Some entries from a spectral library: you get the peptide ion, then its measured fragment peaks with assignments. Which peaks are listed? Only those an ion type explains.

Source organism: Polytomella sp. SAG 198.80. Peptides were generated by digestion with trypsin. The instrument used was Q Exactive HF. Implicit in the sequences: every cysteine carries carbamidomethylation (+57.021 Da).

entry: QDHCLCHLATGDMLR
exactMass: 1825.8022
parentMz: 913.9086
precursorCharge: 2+
peaks:
  - [110.0717, 2, "imm(H)"]
  - [175.1189, 4, "y1"]
  - [226.0825, 1, "b2-H2O"]
  - [288.2047, 1, "y2"]
  - [298.0975, 3, "int(HC)"]
  - [363.1397, 5, "b3-H2O"]
  - [364.1245, 2, "b3-NH3"]
  - [381.1506, 5, "b3"]
  - [411.1824, 3, "int(HCL)"]
  - [419.2446, 22, "y3"]
  - [434.1559, 2, "int(CLC)"]
  - [524.1592, 7, "b4-NH3"]
  - [541.1833, 4, "b4"]
  - [571.2134, 3, "int(HCLC)"]
  - [591.2876, 6, "y5"]
  - [637.2376, 5, "b5-NH3"]
  - [654.2682, 4, "b5"]
  - [692.3453, 21, "y6"]
  - [723.8450, 10, "y12++"]
  - [763.3749, 52, "y7"]
  - [792.3662, 53, "y13++"]
  - [876.4617, 42, "y8"]
  - [904.8953, 69, "precursor-H2O++"]
  - [951.3645, 6, "b7"]
  - [1013.5177, 58, "y9"]
  - [1047.4113, 14, "b8-NH3"]
  - [1156.5355, 12, "y10-NH3"]
  - [1173.5494, 100, "y10"]
  - [1286.6353, 73, "y11"]
  - [1446.6674, 72, "y12"]
ID confidence: very high